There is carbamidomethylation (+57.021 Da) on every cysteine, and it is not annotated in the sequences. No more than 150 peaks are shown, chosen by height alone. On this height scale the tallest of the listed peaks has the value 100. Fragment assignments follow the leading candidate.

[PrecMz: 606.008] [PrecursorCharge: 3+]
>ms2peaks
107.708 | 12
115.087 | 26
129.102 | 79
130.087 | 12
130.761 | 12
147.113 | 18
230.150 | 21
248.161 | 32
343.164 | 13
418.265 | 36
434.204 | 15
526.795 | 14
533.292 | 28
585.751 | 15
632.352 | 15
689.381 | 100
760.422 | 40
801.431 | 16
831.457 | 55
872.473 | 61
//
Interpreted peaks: [(147.113, "y1 +K"), (248.161, "y2 +T"), (418.265, "y4 +GL"), (533.292, "y5 +D"), (689.381, "y7 +GV"), (760.422, "y8 +A"), (831.457, "y9 +A"), (230.150, "b2 +TK"), (801.431, "b7"), (872.473, "b8 +A"), (129.102, "y1-H2O"), (130.087, "y1-NH3"), (343.164, "int. AGVD")]
Plausible peptides: {"TKTELIDAIAAGVDGLTK": 0.99}
Molecular formula: C79H138N20O28 | Monoisotopic mass: 1814.9989 Da | Intensity explained: 82% | Backbone bonds with an ion: 10 of 17 | Taxon: Cupriavidus necator

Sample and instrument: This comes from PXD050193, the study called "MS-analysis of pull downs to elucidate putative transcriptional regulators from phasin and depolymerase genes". Organism: Cupriavidus necator H16. Experimental condition: strain: Re2058/pCB113 (derived from H16); material: promoter pull-down eluate from crude protein extract; medium: mineral salts medium with canola oil and urea; treatment: promoter DNA pull-down. The proteins were cleaved with trypsin. Instrument | Q Exactive HF. Fragments with a clear isotope pattern were recalculated as singly charged ions.